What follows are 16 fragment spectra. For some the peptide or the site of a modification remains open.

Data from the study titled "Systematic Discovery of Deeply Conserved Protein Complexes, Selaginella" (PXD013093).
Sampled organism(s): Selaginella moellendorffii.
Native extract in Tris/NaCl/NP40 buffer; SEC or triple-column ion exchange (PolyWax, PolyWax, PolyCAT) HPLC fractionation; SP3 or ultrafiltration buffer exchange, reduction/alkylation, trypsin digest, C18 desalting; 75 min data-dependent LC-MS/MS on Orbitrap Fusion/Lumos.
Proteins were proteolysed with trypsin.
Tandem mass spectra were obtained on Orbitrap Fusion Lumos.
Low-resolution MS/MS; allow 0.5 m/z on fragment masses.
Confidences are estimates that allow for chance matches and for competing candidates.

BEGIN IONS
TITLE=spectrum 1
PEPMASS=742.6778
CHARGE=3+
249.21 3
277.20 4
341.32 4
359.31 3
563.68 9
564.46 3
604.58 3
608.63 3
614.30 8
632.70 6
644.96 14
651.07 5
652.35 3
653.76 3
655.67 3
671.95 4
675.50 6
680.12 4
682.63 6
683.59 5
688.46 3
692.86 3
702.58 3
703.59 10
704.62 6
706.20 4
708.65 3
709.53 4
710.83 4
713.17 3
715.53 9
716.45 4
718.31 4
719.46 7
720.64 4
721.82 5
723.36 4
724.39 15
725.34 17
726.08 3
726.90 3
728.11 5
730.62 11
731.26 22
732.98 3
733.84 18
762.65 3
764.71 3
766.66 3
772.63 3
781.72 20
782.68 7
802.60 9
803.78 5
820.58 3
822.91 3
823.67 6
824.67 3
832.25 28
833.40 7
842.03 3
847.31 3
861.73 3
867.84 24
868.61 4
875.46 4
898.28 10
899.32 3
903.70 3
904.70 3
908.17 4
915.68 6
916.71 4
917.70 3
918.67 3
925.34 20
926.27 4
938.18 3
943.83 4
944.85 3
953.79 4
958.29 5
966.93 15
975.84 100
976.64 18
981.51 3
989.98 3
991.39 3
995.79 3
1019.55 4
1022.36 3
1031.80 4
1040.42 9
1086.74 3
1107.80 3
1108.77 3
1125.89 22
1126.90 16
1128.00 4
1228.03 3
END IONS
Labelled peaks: none made
Interpretation: unidentified

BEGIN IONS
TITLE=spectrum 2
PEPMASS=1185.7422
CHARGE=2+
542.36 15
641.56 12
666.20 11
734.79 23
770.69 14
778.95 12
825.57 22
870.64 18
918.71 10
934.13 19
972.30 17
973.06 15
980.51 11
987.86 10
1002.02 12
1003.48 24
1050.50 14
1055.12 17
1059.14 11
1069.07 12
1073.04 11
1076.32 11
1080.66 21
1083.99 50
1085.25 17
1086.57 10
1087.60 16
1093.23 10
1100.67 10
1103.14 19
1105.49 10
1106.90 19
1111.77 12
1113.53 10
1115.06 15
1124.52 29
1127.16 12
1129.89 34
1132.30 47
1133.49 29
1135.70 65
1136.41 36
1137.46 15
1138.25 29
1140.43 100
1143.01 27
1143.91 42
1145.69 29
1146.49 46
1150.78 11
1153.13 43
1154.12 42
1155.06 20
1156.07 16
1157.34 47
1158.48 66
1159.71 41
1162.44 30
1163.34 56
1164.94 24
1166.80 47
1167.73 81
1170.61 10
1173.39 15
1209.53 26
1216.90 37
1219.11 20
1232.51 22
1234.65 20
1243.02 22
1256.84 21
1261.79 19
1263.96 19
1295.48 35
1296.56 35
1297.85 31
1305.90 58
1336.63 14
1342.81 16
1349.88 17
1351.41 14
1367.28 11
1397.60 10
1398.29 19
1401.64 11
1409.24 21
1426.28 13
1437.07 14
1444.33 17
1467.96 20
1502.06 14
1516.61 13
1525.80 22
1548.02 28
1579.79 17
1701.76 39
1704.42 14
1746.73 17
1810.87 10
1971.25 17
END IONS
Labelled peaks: none made
Interpretation: no confident match

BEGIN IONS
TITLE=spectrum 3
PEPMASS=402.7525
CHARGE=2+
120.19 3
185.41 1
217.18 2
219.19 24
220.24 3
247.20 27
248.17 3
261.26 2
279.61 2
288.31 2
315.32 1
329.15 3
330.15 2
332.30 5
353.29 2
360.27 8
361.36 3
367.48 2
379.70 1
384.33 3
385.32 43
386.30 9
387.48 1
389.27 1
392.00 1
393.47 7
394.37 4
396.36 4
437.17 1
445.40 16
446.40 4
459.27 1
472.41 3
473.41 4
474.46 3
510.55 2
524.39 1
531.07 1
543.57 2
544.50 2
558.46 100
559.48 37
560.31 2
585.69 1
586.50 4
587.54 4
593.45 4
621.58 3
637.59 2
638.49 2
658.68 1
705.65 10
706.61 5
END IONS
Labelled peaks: {"y3": 261.26, "y5": 445.40, "y6": 558.46, "y7": 705.65, "y7^2": 353.29, "b2": 247.20, "b3": 360.27, "b4": 473.41, "a2": 219.19, "immonium F": 120.19, "y5 isotope": 446.40, "y6 isotope": 559.48, "y7 isotope": 706.61}
Interpretation: VFLLAGGK (highly likely)
Molecular formula: C39H65N9O9 | Monoisotopic mass: 803.4905 Da

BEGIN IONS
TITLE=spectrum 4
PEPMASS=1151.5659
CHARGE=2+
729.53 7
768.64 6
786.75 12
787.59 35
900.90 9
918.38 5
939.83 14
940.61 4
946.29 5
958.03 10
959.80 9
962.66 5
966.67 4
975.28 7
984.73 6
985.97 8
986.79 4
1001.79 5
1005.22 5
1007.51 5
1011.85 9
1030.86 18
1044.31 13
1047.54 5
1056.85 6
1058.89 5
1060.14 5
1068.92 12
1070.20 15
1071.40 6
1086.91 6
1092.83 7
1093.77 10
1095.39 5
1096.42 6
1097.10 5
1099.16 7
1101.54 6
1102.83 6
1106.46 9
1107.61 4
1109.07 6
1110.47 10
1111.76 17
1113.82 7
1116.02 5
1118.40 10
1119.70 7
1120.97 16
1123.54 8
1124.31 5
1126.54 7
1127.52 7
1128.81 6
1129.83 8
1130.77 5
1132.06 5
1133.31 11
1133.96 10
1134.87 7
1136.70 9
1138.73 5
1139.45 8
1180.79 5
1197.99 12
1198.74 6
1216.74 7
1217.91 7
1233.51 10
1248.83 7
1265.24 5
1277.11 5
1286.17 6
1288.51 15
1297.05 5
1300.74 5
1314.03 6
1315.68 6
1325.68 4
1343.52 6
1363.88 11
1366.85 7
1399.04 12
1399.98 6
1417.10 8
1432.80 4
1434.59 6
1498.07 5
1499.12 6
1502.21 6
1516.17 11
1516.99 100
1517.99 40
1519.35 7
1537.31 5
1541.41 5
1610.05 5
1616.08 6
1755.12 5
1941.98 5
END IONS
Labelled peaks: {"y7": 787.59, "y8": 900.90, "y9": 1001.79, "y11": 1217.91, "y14": 1516.99, "y15": 1616.08, "b7": 786.75, "b14": 1516.17, "y10-NH3": 1113.82, "b7-H2O": 768.64, "b9-H2O": 966.67, "b14-H2O": 1498.07, "y14 isotope": 1517.99}
Interpretation: LLSEEDVPTTSETLPEDDLAK (more likely than not)

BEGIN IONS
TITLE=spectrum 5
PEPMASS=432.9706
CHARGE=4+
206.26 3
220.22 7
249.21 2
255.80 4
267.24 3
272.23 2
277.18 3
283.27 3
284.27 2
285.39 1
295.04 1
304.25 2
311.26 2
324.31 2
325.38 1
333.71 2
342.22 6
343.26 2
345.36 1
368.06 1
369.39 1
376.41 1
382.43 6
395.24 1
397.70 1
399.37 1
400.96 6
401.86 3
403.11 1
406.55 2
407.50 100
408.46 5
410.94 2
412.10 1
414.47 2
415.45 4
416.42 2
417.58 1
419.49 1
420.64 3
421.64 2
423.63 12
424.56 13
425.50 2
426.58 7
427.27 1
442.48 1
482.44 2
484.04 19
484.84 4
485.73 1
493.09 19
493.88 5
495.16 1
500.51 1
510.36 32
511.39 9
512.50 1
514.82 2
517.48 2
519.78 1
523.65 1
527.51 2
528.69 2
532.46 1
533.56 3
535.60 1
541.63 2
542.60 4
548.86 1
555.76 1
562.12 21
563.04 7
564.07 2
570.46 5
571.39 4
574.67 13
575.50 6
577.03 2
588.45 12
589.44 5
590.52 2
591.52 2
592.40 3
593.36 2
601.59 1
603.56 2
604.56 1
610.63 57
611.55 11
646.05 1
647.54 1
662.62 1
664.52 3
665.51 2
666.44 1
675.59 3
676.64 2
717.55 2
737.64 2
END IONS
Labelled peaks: none made
Interpretation: no peptide assigned

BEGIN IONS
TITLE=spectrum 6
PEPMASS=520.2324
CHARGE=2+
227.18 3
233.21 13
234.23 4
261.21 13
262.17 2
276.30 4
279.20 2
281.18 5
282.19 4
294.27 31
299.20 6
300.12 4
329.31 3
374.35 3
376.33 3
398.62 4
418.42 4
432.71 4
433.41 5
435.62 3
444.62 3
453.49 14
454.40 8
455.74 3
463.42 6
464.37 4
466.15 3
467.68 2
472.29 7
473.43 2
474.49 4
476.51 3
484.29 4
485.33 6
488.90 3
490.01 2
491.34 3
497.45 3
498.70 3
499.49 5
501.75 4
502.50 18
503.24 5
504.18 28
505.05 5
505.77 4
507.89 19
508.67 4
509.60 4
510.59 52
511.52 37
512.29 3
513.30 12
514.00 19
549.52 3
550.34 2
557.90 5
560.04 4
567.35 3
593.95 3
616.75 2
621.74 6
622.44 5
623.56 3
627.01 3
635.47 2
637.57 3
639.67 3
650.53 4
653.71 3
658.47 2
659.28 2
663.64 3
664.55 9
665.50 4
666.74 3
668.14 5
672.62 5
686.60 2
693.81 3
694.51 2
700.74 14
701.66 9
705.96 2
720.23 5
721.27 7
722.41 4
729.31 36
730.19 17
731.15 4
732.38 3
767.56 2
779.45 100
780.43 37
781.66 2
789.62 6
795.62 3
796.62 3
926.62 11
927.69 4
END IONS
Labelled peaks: none made
Interpretation: no reliable match

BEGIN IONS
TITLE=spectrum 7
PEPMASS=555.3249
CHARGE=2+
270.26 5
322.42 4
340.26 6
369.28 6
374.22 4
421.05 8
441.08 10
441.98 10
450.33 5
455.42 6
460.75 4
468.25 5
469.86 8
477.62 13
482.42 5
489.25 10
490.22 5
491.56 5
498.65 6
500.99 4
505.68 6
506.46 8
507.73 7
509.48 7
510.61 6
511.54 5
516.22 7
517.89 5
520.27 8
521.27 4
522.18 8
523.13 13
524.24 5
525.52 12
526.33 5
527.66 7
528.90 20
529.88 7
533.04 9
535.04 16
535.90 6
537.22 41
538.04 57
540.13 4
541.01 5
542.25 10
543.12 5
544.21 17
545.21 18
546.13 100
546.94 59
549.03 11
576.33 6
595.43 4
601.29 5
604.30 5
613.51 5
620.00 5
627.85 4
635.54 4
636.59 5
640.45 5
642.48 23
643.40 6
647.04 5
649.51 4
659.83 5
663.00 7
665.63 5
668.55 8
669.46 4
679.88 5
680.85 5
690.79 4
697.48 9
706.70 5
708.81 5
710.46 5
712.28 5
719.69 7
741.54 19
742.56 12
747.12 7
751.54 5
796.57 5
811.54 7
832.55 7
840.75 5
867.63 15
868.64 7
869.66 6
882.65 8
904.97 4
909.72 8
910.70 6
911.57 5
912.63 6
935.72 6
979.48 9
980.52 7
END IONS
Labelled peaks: {"y6": 642.48, "y7": 741.54, "y9^2": 477.62, "b3": 270.26, "b4": 369.28, "b8": 697.48, "precursor-H2O^2": 546.13, "y6 isotope": 643.40}
Interpretation: GVLVVSAATHR (about even)

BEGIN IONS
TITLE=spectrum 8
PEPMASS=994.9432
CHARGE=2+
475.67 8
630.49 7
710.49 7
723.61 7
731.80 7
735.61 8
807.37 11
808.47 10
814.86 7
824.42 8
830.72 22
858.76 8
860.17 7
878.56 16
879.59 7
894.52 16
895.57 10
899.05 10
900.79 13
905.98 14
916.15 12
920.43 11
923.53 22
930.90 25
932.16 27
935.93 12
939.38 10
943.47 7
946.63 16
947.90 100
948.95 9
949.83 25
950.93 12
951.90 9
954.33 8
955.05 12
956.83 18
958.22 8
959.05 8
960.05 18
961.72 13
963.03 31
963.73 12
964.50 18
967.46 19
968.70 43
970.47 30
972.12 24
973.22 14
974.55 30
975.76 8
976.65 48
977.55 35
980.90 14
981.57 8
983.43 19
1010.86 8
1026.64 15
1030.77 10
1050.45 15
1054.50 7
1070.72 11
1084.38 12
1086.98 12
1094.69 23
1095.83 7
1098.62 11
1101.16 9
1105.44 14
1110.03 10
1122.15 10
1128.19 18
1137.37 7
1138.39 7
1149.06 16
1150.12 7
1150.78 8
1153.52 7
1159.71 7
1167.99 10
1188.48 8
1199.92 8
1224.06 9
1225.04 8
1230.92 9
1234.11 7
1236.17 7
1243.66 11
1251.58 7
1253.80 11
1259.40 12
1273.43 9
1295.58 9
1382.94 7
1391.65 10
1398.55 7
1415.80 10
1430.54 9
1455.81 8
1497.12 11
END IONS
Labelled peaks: none made
Interpretation: no reliable match

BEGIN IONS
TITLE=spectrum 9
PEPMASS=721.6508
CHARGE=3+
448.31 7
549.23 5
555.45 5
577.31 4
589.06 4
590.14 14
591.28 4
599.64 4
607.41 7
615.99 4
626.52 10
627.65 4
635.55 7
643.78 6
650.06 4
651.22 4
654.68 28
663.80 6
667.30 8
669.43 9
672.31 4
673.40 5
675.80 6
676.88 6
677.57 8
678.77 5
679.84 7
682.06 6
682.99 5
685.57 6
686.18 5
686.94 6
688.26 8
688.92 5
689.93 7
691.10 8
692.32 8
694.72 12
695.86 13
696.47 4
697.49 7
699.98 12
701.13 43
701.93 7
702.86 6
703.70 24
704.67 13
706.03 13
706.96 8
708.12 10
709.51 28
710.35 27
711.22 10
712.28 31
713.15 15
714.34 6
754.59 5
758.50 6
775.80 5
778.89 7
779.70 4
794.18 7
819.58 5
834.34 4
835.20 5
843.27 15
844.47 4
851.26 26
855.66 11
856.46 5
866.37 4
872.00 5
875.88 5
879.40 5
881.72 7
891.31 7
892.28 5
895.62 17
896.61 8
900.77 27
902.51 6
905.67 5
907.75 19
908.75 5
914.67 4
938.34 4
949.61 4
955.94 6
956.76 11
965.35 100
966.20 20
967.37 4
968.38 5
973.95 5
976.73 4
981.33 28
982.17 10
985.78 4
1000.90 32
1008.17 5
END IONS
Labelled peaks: none made
Interpretation: unknown

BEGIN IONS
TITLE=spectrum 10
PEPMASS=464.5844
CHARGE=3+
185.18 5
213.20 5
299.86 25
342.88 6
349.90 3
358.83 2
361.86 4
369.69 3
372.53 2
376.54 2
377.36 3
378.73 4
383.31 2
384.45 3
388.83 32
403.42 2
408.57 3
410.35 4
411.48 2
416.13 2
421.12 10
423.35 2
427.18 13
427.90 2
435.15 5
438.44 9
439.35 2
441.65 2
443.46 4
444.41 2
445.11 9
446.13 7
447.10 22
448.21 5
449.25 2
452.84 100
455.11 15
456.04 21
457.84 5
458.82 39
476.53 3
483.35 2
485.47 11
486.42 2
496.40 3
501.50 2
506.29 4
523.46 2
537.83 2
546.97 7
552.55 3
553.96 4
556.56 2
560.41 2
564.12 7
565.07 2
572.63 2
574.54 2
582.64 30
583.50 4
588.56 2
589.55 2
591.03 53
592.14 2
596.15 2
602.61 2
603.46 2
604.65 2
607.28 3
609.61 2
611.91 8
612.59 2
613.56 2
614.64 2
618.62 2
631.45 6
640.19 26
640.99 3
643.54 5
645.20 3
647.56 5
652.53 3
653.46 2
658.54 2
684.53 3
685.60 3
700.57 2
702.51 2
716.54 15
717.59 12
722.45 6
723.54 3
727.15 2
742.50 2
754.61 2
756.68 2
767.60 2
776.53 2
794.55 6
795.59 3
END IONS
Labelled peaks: {"y5^2": 299.86, "y8^2": 485.47, "y10^2": 582.64, "y11^2": 640.19, "y11^3": 427.18, "y10^3 or b7-H2O^2": 388.83, "y7^2 or y11-H2O^3": 421.12, "precursor-H2O^3": 458.82}
Interpretation: LDGHELEGRPLR (about even)

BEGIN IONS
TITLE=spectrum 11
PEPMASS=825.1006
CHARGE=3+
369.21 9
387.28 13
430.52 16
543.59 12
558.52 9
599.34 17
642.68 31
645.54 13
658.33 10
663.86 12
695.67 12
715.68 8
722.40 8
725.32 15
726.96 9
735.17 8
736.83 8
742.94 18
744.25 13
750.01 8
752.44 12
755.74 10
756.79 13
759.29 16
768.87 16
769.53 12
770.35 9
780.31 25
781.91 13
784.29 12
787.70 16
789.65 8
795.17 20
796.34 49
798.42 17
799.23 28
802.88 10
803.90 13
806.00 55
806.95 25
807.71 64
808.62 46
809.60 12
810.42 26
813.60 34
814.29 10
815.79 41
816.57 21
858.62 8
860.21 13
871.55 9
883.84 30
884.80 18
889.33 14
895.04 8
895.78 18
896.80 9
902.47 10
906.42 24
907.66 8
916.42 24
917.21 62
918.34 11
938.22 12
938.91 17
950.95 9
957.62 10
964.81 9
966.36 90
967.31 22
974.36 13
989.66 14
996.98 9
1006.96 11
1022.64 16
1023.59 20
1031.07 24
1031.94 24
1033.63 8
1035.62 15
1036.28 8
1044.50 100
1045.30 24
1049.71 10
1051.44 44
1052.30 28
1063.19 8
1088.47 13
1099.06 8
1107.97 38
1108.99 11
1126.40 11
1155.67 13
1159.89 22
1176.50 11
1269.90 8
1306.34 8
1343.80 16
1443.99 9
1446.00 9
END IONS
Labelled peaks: none made
Interpretation: no reliable match

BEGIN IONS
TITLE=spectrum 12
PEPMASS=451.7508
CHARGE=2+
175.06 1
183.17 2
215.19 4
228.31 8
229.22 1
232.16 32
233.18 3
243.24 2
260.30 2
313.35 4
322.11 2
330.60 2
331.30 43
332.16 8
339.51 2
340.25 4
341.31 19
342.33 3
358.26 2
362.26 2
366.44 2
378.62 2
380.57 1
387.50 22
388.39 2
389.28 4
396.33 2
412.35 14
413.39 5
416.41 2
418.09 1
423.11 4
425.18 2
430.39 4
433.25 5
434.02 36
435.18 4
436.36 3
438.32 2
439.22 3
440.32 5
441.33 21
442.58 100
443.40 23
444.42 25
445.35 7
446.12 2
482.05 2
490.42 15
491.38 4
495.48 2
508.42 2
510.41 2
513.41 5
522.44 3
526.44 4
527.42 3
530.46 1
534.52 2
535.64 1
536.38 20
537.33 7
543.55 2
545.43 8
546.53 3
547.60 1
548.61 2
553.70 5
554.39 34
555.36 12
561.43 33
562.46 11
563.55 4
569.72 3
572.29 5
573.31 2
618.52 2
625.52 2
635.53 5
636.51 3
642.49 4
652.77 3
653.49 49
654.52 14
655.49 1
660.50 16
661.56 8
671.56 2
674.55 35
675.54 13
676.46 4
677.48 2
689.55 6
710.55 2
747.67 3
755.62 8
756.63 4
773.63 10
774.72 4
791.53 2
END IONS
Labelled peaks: {"y2": 232.16, "y3": 331.30, "y4": 444.42, "y5": 545.43, "y6": 660.50, "y7": 773.63, "y7^2": 387.50, "b2": 243.24, "y3-H2O": 313.35, "y6-H2O": 642.49, "y7-H2O": 755.62, "b3-H2O": 340.25, "b4-H2O": 441.33, "b5-H2O": 554.39, "b6-H2O": 653.49, "precursor-H2O^2": 442.58, "y4 isotope": 445.35, "y5 isotope": 546.53, "b5-H2O isotope": 555.36, "b6-H2O isotope": 654.52, "y6 isotope": 661.56, "y7-H2O isotope": 756.63, "y7 isotope": 774.72}
Interpretation: EIDTIVGR (highly likely)
Molecular formula: C38H67N11O14 | Monoisotopic mass: 901.4869 Da

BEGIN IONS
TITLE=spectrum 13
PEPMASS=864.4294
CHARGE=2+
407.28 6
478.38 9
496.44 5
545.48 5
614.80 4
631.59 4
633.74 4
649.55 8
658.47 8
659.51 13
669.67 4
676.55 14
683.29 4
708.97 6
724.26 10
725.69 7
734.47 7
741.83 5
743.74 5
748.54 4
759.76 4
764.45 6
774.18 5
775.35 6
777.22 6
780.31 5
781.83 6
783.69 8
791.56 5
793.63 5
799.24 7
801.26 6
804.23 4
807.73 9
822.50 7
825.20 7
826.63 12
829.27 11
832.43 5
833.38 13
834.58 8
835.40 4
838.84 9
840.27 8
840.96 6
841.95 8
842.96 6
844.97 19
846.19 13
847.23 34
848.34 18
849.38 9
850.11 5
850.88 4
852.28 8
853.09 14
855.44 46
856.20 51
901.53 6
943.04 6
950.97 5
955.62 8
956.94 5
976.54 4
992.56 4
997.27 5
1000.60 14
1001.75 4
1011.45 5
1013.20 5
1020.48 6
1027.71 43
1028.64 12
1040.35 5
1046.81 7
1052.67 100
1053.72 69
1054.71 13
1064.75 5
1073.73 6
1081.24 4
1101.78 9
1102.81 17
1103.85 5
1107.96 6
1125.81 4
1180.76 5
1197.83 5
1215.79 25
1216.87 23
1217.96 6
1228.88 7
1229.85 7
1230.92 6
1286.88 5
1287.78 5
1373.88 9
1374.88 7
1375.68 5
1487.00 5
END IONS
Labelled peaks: {"y8": 955.62, "y8^2": 478.38, "y9": 1052.67, "y10": 1215.79, "y11": 1286.88, "y12": 1373.88, "b6": 676.55, "y6-NH3": 764.45, "b5-NH3": 496.44, "b6-H2O": 658.47, "b6-NH3": 659.51, "precursor-H2O^2": 855.44, "y9 isotope": 1053.72, "y10 isotope": 1216.87, "y11 isotope": 1287.78, "y12 isotope": 1374.88}
Interpretation: QLLSAYPSSYEQDVK (more likely than not)

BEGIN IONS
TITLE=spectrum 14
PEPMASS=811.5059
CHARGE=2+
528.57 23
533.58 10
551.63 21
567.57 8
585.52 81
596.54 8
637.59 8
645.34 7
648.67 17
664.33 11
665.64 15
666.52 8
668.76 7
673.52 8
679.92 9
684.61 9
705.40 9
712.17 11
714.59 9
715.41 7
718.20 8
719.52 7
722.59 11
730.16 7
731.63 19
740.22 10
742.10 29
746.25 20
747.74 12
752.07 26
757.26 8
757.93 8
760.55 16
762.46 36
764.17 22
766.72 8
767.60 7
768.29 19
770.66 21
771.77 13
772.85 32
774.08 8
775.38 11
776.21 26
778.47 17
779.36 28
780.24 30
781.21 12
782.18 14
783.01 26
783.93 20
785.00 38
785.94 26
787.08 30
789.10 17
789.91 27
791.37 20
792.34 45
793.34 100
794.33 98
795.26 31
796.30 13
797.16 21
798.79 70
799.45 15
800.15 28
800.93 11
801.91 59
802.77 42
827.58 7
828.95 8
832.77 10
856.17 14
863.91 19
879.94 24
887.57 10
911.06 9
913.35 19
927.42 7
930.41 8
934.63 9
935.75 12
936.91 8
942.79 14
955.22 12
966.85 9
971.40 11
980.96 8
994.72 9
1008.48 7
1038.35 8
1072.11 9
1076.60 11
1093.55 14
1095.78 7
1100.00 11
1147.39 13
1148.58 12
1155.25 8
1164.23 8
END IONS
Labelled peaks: none made
Interpretation: unknown

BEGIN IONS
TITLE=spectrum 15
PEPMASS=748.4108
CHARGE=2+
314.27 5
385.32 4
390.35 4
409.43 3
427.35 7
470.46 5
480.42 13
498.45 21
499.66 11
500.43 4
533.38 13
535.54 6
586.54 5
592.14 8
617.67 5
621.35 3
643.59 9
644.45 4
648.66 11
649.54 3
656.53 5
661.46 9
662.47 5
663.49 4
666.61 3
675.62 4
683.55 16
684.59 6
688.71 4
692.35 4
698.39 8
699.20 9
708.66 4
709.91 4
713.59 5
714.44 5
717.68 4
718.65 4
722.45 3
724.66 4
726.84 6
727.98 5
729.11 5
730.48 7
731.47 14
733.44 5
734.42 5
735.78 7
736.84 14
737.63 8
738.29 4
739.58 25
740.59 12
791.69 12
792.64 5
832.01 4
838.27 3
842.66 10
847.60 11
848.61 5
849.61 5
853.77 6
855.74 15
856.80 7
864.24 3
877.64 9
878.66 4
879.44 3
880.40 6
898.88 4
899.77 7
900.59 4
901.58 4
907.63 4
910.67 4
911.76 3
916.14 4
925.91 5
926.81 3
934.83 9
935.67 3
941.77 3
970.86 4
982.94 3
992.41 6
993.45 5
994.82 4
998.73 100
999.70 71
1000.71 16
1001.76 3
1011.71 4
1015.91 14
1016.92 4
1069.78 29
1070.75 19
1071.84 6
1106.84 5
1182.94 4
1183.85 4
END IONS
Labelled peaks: none made
Interpretation: none found

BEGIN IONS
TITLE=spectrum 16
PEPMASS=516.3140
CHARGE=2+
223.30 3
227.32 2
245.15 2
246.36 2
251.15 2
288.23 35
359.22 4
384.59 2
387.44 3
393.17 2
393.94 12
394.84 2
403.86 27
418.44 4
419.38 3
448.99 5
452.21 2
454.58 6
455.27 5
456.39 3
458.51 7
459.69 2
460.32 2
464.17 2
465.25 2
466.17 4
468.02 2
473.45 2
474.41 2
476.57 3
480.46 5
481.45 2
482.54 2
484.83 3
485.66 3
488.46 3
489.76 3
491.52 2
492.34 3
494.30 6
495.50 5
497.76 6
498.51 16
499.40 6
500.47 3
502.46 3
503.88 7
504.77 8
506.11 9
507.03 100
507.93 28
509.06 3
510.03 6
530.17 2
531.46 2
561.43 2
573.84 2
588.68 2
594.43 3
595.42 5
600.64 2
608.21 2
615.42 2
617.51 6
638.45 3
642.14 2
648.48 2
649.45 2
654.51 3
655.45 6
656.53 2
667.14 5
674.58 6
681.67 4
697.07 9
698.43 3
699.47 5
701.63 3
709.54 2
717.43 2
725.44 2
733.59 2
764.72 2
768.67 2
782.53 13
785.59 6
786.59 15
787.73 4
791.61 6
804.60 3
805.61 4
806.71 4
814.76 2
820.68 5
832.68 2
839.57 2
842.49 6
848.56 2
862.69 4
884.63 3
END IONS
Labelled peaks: none made
Interpretation: unknown